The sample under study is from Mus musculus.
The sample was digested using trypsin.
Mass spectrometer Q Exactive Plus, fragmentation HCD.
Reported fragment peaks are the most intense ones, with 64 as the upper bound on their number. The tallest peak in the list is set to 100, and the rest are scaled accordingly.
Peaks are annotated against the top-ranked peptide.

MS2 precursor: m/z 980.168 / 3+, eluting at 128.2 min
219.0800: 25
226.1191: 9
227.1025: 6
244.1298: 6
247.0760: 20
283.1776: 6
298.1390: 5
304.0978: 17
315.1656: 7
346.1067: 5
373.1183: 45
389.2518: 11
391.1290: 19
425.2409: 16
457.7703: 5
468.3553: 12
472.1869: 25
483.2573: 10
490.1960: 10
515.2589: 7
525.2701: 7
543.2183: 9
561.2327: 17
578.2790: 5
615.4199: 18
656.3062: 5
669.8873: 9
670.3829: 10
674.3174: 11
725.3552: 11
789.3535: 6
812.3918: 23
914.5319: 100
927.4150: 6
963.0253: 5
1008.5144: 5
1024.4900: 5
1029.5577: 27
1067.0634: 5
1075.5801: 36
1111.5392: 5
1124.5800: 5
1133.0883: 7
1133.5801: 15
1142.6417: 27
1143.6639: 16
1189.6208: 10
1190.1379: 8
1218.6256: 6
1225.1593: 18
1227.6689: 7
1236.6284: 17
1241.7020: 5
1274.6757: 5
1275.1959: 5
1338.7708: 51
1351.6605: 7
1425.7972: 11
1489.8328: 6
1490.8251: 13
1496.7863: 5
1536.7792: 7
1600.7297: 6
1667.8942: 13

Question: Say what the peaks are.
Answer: 389.2518 -> y3 +LTR, 615.4199 -> y5 +LI, 914.5319 -> y8 +PSD, 457.7703 -> y8++, 1029.5577 -> y9 +D, 1142.6417 -> y10 +L, 1241.7020 -> y11 +V, 1338.7708 -> y12 +P, 669.8873 -> y12++, 1425.7972 -> y13 +S, 1667.8942 -> y16 +GNA, 1075.5801 -> y21++, 1133.0883 -> y22++ +D, 1189.6208 -> y23++ +L, 1225.1593 -> y24++ +A, 1274.6757 -> y25++ +V, 247.0760 -> b2 +DM, 304.0978 -> b3 +G, 391.1290 -> b4 +S, 490.1960 -> b5 +V, 561.2327 -> b6 +A, 674.3174 -> b7 +L, 789.3535 -> b8 +D, 1600.7297 -> b17, 1067.0634 -> y21-NH3++, 1124.5800 -> y22-NH3++, 373.1183 -> b4-H2O, 472.1869 -> b5-H2O, 543.2183 -> b6-H2O, 656.3062 -> b7-H2O, 219.0800 -> a2, 226.1191 -> internal GSV-H2O, 227.1025 -> internal PE, 244.1298 -> internal GSV, 298.1390 -> internal PEA, 315.1656 -> internal GSVA, 425.2409 -> internal PVLD, 483.2573 -> internal PEAGK, 670.3829 -> y12++ M+1, 1133.5801 -> y22++ M+1

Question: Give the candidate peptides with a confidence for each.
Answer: DMGSVALDPEAGKGNASPVLDPSDLILTR
Posterior probability: 0.99